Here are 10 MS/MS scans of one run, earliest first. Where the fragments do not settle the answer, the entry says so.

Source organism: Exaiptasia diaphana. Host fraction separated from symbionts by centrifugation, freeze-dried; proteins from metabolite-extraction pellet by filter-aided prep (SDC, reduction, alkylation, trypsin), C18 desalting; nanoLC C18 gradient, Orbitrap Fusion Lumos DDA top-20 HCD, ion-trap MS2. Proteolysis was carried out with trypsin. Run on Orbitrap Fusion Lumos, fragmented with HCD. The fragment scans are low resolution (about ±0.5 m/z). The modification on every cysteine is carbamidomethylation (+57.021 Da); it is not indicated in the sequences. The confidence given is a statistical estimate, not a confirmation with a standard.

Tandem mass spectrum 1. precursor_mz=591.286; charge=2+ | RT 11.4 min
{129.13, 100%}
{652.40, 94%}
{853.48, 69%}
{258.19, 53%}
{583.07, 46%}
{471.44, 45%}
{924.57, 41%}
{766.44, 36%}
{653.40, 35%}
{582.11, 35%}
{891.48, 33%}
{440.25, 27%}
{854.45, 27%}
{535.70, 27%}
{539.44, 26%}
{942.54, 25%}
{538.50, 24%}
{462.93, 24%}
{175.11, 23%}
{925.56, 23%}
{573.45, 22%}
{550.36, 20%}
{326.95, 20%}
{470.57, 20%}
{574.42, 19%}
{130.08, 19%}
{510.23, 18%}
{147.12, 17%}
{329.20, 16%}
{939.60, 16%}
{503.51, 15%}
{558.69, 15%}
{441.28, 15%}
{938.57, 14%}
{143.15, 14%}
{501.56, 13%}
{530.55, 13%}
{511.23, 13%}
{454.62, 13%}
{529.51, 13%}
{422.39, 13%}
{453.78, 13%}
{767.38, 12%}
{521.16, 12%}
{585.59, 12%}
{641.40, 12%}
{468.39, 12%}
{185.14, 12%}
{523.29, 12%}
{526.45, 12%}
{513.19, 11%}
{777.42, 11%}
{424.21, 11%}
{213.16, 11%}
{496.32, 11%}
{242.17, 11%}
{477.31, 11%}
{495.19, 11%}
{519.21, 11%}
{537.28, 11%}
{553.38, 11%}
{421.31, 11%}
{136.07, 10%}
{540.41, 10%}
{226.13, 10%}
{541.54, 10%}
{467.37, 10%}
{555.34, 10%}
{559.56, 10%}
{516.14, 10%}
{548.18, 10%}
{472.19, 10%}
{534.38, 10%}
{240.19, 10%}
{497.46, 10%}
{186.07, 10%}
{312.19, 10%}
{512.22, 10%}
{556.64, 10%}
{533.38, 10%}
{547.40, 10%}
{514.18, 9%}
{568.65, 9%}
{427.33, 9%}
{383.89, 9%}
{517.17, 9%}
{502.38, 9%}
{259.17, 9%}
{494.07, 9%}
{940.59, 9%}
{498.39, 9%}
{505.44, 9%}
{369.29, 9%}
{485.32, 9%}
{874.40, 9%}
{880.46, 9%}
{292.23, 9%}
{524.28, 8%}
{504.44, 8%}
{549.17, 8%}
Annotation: 175.11 is y1 +R; 312.19 is y2 +H; 440.25 is y3 +Q; 555.34 is y4 +D; 652.40 is y5 +P; 766.44 is y6 +N; 853.48 is y7 +S; 924.57 is y8 +A; 258.19 is b3 +SGL; 329.20 is b4 +A; 537.28 is y4-18; 240.19 is b3-18; 582.11 is prec-18^2; 653.40 is y5 isotope; 767.38 is y6 isotope; 854.45 is y7 isotope; 925.56 is y8 isotope
Best hit: SGLASNPDQHR - 99%
Neutral mass: 1180.557 Da

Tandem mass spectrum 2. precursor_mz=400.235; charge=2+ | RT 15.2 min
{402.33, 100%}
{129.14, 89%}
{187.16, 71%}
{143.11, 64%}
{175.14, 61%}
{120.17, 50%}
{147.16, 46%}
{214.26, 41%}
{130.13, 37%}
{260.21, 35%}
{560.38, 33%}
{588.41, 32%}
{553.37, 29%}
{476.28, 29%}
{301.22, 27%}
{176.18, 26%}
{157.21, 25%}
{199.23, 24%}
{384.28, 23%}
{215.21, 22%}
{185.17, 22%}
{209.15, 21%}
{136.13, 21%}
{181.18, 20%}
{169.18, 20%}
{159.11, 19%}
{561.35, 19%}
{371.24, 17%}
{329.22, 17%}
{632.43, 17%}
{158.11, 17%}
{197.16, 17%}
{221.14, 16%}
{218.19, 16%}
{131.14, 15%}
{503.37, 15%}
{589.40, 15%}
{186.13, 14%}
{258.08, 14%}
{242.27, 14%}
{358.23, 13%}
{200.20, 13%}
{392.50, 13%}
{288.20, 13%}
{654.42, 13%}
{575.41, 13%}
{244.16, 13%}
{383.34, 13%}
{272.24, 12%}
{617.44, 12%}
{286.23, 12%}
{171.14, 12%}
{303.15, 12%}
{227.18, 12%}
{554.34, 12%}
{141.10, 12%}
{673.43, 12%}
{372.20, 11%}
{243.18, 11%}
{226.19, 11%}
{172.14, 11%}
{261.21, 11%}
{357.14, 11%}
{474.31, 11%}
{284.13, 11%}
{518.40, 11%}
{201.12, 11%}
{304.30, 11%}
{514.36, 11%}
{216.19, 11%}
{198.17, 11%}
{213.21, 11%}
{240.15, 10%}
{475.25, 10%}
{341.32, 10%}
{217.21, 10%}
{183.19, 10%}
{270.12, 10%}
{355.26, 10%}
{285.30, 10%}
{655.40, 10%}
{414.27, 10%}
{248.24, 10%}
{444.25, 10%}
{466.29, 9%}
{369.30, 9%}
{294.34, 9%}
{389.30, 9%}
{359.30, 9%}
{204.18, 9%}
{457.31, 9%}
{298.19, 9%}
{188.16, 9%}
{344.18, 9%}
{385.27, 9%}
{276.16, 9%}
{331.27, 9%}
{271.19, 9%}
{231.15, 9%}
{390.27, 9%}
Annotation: none
Best hit: none found
Neutral mass: 798.455 Da

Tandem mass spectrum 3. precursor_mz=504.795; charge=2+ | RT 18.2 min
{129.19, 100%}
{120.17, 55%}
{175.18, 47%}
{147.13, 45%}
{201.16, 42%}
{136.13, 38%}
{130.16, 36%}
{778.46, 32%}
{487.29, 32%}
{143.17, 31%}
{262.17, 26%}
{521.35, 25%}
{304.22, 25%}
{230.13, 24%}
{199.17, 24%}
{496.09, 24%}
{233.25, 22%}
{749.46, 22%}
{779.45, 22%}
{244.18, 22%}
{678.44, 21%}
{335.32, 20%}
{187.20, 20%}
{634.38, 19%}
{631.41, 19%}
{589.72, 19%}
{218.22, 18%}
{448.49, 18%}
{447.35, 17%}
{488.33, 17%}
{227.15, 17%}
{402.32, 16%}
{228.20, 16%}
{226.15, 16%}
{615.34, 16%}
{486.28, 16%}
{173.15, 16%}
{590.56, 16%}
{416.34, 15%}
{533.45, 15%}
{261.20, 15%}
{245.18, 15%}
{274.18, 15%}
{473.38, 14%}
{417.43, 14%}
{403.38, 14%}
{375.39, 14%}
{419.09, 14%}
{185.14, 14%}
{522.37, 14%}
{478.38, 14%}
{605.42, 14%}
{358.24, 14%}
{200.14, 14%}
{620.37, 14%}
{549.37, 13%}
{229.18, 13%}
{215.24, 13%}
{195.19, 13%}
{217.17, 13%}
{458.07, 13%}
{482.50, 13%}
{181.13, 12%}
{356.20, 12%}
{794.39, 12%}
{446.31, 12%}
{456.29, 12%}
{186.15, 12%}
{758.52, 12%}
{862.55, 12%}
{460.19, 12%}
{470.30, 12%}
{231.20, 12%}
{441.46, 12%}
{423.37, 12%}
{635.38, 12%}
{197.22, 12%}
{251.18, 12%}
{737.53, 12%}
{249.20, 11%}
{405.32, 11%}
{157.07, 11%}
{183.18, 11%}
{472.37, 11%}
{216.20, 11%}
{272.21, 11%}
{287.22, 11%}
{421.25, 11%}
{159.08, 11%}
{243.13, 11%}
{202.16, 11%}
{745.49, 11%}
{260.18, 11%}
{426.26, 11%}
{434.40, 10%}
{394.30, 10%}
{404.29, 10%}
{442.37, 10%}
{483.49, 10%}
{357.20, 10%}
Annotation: 147.13 is y1 +K; 260.18 is y2 +L; 678.44 is y5 +RFD; 779.45 is y6 +T; 230.13 is b2 +KT; 487.29 is b4 +TR; 634.38 is b5 +F; 749.46 is b6 +D; 129.19 is y1-18; 243.13 is y2-17; 358.24 is y3-17; 470.30 is b4-17; 120.17 is Imm-F
Best hit: KTTRFDLK - 60%
Neutral mass: 1007.575 Da

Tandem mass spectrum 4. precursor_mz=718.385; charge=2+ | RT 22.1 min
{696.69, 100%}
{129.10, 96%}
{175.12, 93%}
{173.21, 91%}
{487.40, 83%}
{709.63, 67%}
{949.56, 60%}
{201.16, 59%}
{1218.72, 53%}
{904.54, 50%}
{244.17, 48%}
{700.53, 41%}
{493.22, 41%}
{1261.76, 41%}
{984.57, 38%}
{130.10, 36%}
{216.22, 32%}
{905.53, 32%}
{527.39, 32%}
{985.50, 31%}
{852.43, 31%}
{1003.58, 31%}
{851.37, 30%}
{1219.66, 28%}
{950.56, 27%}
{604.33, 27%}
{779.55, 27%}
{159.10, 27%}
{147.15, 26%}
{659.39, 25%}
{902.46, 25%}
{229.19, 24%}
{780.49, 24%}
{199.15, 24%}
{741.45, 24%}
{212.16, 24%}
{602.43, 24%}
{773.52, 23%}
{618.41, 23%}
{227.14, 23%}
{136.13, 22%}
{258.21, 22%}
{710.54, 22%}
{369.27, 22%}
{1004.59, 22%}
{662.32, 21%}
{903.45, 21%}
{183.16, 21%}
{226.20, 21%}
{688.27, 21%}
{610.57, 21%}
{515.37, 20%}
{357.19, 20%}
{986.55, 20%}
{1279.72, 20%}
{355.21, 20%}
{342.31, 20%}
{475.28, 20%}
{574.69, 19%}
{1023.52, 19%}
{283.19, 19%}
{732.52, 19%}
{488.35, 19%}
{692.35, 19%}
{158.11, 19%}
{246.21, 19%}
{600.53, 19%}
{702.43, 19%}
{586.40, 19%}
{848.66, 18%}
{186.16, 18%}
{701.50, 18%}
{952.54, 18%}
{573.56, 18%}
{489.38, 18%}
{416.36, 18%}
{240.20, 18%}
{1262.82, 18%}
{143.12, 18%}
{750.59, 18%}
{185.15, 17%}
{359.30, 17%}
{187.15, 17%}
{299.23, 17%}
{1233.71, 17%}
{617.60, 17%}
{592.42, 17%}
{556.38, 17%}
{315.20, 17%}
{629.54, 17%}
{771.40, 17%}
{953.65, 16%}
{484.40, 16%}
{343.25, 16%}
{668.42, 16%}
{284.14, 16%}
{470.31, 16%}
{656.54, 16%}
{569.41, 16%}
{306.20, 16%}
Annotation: 175.12 is y1 +R; 246.21 is y2 +A; 359.30 is y3 +L; 487.40 is y4 +Q; 602.43 is y5 +D; 618.41 is y10^2; 201.16 is b2 +TV; 416.36 is b4 +SQ; 515.37 is b5 +V; 949.56 is b8 +YRD; 1261.76 is b11 +QLA; 229.19 is y2-17; 342.31 is y3-17; 470.31 is y4-17; 741.45 is y6-17; 183.16 is b2-18; 173.21 is a2; 709.63 is prec-18^2; 136.13 is Imm-Y; 488.35 is y4 isotope; 950.56 is b8 isotope; 1262.82 is b11 isotope
Best hit: TVSQVYRDQLAR - 99%
Neutral mass: 1434.755 Da

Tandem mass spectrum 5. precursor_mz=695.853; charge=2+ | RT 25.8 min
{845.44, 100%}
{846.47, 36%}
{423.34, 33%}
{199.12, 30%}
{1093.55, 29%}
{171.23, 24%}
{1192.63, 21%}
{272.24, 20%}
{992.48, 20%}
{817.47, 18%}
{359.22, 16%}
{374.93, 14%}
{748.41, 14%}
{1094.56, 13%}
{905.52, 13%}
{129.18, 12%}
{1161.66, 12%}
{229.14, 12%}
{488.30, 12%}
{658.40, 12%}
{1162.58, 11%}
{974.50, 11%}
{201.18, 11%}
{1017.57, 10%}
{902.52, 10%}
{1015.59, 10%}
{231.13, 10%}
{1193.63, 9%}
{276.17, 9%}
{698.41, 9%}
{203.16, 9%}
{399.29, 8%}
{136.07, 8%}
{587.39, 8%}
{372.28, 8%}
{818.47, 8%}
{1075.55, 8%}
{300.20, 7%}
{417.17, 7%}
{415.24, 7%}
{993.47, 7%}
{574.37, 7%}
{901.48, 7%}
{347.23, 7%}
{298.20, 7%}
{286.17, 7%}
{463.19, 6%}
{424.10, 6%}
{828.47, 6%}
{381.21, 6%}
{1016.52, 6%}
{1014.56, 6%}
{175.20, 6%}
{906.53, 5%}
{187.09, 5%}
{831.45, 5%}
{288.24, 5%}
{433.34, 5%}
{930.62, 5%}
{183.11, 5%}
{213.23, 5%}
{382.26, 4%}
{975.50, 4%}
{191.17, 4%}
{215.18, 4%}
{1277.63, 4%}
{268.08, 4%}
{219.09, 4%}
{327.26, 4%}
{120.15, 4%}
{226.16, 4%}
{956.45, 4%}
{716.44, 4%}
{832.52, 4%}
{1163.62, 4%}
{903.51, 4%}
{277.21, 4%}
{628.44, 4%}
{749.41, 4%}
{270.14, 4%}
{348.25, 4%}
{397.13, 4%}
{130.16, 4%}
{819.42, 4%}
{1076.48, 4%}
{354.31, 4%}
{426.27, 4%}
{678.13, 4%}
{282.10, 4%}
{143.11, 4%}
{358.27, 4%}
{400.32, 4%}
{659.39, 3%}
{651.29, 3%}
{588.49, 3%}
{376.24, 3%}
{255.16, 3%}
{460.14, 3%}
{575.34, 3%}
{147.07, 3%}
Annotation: 175.20 is y1 +R; 359.22 is y3 +PS; 488.30 is y4 +E; 658.40 is y6 +GI; 905.52 is y8 +SC; 992.48 is y9 +S; 1093.55 is y10 +T; 1192.63 is y11 +V; 199.12 is b2 +VV; 298.20 is b3 +V; 399.29 is b4 +T; 903.51 is b9; 974.50 is y9-18; 1075.55 is y10-18; 381.21 is b4-18; 1014.56 is b10-18; 171.23 is a2; 659.39 is y6 isotope; 906.53 is y8 isotope; 993.47 is y9 isotope; 1094.56 is y10 isotope; 1193.63 is y11 isotope
Best hit: VVVTSSCGIEPSR - 98%
Neutral mass: 1389.691 Da

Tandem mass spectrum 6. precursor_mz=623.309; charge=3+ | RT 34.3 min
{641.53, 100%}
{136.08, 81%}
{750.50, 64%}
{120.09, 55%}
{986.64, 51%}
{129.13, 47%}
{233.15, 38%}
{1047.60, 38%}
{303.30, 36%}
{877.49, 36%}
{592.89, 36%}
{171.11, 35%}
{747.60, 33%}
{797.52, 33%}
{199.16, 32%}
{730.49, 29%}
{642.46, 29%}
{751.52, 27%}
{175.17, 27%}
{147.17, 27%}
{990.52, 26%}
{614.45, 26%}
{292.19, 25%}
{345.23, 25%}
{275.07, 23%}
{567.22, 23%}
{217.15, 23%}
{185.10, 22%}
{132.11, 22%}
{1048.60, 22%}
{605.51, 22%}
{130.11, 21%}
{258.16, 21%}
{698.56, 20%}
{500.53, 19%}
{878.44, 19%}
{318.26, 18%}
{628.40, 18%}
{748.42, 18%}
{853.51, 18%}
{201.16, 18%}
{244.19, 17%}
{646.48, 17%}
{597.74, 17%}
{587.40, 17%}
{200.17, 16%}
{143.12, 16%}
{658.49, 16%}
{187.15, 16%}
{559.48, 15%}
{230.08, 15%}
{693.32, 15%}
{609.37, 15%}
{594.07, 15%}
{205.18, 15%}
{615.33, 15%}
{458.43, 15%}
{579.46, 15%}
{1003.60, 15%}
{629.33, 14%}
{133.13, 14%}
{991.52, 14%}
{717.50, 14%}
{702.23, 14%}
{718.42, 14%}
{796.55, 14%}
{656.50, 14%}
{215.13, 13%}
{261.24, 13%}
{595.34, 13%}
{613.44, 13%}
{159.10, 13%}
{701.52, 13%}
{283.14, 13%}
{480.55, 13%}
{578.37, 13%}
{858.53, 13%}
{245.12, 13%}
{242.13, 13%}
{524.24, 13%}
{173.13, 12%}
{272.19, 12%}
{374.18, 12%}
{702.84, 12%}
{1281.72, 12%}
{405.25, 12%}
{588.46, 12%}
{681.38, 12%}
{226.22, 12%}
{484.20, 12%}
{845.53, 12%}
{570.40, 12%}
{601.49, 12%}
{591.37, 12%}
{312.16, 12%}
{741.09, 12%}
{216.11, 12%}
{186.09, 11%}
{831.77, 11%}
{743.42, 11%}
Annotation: 175.17 is y1 +R; 272.19 is y2 +P; 258.16 is b2 +EQ; 458.43 is y4 or b4; 587.40 is y5 or b5; 641.53 is y11^2 or b11^2; 1281.72 is y11 or b11
Best hit: EQISEVSDQHKESVPR - 50%
Neutral mass: 1866.905 Da

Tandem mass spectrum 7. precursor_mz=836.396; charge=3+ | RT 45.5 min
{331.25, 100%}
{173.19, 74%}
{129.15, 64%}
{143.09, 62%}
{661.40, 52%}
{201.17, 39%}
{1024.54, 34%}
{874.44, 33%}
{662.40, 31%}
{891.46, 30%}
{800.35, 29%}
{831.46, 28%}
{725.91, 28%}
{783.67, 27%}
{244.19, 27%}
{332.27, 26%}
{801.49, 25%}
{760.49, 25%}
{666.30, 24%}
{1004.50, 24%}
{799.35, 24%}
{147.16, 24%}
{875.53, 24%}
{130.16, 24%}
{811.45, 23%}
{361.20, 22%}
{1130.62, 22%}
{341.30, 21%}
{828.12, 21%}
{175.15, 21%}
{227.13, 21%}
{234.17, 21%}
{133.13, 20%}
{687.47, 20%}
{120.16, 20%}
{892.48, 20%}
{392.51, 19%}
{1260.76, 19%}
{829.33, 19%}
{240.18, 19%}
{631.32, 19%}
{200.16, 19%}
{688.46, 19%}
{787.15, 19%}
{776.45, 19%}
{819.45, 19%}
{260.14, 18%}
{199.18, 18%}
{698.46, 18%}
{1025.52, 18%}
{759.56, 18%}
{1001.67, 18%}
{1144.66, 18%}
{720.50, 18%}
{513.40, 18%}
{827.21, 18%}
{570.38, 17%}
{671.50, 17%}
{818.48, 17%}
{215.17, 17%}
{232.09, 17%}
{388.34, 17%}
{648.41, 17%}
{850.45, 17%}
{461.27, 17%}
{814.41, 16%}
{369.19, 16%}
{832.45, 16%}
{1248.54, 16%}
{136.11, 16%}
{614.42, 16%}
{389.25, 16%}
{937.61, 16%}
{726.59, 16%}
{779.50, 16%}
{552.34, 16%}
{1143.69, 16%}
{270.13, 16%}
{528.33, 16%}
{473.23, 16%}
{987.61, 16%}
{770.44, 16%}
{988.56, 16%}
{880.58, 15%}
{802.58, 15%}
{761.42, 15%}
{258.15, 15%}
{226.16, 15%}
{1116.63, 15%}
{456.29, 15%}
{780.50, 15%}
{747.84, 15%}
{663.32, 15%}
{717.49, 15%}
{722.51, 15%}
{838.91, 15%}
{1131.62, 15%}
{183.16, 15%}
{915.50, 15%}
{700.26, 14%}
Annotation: none
Best hit: no peptide assigned
Neutral mass: 2506.166 Da

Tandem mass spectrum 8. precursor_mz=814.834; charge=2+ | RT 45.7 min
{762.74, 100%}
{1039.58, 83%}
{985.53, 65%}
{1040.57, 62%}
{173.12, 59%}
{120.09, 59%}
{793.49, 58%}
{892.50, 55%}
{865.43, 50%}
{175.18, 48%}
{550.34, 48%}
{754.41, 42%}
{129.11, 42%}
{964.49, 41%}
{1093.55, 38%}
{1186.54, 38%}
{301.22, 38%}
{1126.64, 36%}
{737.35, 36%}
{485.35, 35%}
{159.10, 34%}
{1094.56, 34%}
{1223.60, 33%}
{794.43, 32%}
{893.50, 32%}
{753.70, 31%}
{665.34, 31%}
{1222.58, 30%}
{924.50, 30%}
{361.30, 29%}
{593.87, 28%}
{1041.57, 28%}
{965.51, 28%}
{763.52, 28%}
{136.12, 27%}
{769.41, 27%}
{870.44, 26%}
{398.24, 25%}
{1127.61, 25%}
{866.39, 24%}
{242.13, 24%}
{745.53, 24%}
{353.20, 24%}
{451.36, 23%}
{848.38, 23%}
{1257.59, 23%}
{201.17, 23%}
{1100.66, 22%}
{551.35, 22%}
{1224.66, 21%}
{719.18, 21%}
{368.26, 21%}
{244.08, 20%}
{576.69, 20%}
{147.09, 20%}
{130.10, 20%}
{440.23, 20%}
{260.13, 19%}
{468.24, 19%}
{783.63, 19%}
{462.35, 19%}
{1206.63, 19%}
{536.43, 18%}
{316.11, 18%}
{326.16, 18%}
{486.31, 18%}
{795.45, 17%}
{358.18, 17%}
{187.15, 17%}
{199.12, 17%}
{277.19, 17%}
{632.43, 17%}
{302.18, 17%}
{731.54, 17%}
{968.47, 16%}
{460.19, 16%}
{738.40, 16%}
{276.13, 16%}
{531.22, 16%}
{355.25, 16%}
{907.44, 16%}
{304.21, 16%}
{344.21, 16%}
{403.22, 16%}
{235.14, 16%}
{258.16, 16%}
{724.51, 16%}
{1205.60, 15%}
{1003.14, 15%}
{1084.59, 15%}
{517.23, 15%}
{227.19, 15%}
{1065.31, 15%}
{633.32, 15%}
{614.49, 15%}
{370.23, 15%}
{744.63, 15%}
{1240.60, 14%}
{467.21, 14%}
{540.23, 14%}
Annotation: 175.18 is y1 +R; 361.30 is y2 +W; 737.35 is y5 +CSE; 865.43 is y6 +Q; 964.49 is y7 +V; 1093.55 is y8 +E; 1222.58 is y9 +E; 173.12 is b2 +DG; 260.13 is b3 +S; 665.34 is b6 +FEE; 892.50 is b8 +VQ; 344.21 is y2-17; 848.38 is y6-17; 242.13 is b3-18; 120.09 is Imm-F; 159.10 is Imm-W; 738.40 is y5 isotope; 866.39 is y6 isotope; 893.50 is b8 isotope; 965.51 is y7 isotope; 1094.56 is y8 isotope
Best hit: DGSFEEVQCSEWR - 98%
Neutral mass: 1627.653 Da

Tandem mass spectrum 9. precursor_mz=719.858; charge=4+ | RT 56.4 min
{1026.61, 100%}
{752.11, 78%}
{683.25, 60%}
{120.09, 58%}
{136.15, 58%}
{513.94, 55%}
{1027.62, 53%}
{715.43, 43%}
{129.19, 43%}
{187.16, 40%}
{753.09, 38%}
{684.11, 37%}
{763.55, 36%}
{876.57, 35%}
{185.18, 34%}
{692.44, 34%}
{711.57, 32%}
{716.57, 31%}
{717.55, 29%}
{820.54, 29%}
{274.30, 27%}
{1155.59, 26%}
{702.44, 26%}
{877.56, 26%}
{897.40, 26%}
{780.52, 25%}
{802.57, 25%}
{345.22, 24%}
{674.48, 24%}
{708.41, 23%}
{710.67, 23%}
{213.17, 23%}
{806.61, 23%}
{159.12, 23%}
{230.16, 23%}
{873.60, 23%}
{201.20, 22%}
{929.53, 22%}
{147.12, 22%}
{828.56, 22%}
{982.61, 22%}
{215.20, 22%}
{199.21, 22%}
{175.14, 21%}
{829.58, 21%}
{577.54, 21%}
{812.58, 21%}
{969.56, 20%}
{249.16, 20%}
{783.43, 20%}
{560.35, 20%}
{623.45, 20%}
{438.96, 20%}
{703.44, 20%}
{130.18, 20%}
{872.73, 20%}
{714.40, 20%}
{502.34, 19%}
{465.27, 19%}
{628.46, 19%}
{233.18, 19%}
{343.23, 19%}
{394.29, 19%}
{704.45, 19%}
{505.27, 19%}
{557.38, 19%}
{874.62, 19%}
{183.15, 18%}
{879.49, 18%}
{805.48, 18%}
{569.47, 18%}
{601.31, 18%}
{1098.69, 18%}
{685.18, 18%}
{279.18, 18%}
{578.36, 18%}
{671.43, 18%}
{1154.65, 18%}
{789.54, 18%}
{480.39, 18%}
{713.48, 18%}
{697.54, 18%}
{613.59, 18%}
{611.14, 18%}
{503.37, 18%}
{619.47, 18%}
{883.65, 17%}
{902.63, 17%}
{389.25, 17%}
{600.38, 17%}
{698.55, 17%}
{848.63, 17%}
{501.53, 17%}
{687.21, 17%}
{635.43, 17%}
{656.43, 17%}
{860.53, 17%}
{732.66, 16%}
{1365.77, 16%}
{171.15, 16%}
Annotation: none
Best hit: unidentified
Neutral mass: 2875.403 Da

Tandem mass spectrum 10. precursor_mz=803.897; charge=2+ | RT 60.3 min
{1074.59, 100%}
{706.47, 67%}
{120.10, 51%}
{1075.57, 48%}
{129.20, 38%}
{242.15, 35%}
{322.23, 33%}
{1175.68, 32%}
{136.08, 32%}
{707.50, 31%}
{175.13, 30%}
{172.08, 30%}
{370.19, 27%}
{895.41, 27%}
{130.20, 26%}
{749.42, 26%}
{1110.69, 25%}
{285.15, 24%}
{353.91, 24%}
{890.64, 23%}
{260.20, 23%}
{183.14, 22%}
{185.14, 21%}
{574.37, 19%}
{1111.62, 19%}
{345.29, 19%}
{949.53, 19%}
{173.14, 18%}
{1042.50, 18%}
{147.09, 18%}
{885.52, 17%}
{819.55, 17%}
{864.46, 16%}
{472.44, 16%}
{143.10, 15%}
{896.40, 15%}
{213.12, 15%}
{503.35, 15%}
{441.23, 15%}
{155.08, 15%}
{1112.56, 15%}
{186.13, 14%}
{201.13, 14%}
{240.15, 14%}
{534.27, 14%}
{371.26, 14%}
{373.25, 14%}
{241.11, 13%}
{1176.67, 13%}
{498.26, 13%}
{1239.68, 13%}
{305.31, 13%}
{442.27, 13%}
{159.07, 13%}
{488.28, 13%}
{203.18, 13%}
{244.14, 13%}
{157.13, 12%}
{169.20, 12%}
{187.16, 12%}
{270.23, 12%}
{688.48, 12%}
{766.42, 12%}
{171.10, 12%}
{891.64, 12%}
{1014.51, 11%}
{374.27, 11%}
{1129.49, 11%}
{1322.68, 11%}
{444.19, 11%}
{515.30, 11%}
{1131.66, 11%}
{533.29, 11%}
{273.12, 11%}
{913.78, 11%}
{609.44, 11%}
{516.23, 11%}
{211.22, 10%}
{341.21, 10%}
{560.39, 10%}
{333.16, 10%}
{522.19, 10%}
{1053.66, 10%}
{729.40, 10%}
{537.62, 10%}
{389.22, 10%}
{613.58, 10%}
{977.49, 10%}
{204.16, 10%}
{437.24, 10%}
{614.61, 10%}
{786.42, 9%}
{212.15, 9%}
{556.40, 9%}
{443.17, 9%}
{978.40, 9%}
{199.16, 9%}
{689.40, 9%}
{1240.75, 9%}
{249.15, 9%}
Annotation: 175.13 is y1 +R; 322.23 is y2 +F; 437.24 is y3 +D; 534.27 is y4 +P; 749.42 is y6 +TN; 864.46 is y7 +D; 977.49 is y8 +L; 1074.59 is y9 +P; 1175.68 is y10 +T; 1322.68 is y11 +F; 172.08 is b2 +GN; 285.15 is b3 +L; 533.29 is b5 +FT; 157.13 is y1-18; 155.08 is b2-17; 515.30 is b5-18; 120.10 is Imm-F; 1075.57 is y9 isotope; 1176.67 is y10 isotope
Best hit: GNLFTPLDTNPDFR - 99%
Neutral mass: 1605.779 Da